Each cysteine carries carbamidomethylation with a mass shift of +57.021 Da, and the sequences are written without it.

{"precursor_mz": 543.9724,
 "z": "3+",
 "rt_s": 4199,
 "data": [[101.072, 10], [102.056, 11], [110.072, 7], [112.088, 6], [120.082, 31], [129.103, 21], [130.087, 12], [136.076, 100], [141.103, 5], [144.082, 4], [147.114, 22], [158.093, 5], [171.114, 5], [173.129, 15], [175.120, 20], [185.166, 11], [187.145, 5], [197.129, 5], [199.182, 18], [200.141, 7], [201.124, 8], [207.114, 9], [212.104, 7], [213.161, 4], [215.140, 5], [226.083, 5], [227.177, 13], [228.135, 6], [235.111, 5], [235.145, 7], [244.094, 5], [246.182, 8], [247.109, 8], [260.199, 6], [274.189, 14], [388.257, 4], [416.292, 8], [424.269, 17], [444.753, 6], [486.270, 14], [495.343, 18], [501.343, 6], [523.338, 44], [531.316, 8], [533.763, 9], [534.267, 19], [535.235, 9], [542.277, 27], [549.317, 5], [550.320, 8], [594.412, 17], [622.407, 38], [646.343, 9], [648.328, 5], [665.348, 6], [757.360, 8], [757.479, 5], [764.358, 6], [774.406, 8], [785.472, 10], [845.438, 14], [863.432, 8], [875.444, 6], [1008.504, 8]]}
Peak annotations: 147.114 [y1] | 246.182 [y2] | 416.292 [y4] | 531.316 [y5] | 646.343 [y6] | 774.406 [y7] | 845.438 [y8] | 1008.504 [y9] | 424.269 [b4] | 523.338 [b5] | 622.407 [b6] | 785.472 [b7] | 129.103 [y1-H2O] | 130.087 [y1-NH3] | 495.343 [a5] | 594.412 [a6] | 757.479 [a7] | 171.114 [internal-GI] | 185.166 [internal-LV-CO] | 207.114 [internal-YA-CO] | 213.161 [internal-LV] | 235.111 [internal-YA] | 244.094 [internal-QD] | 101.072 [Imm-Q] | 112.088 [Imm-R-NH3] | 136.076 [Imm-Y]
Sequences that fit:
1. RGPLVVYAQDN[Deamidated]GIVK (prob. 0.98)
Mods: deamidation on N11 | Monoisotopic mass: 1628.8886 Da | Explained intensity: 54% | Backbone bonds with an ion: 10 of 14 | From protein: Large ribosomal subunit protein uL4 (RPL4B, A0A1D8PFV1) | Taxon: Candida albicans | Neutral mass: 1628.895 Da

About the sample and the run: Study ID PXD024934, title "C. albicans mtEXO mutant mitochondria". The sample originates from Candida albicans. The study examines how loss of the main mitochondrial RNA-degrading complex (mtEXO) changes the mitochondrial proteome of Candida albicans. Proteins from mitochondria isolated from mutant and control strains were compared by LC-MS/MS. Recorded for this sample: material: isolated mitochondria; extract: FASP trypsin digest. Protein cleavage by trypsin. MS2 spectra: HCD, acquired on LTQ Orbitrap Elite.